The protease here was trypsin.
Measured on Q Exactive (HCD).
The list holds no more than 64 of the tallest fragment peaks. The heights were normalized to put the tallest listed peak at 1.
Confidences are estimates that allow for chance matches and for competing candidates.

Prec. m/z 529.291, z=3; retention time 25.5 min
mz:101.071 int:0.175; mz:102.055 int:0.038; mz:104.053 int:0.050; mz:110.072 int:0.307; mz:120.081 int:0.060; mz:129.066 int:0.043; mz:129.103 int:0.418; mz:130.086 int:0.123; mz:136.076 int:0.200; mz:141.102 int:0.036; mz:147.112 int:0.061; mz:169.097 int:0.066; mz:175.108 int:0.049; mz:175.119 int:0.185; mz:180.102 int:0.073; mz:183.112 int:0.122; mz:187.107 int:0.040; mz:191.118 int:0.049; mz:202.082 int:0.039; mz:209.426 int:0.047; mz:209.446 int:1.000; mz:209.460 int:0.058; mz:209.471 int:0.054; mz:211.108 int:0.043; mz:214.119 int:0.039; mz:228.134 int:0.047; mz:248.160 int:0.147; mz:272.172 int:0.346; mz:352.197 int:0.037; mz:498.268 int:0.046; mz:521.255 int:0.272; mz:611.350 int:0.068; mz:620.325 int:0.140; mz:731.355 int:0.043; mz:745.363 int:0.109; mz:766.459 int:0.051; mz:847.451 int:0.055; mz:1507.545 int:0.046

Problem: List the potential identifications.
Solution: NSKPAIQVQVGSETK
Probability correct: 0.99

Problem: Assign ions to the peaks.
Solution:
  147.112 y1
  248.160 y2
  521.255 y5
  620.325 y6
  847.451 y8
  202.082 b2
  214.119 b4^2
  498.268 b5
  611.350 b6
  129.103 y1-H2O
  130.086 y1-NH3
  180.102 y3-H2O^2
  731.355 y7-NH3
  101.071 Q immonium
  102.055 E immonium

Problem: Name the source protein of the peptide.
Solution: Uncharacterized protein (BOX15_Mlig032526g1, A0A267FBX4), residues 139 to 153.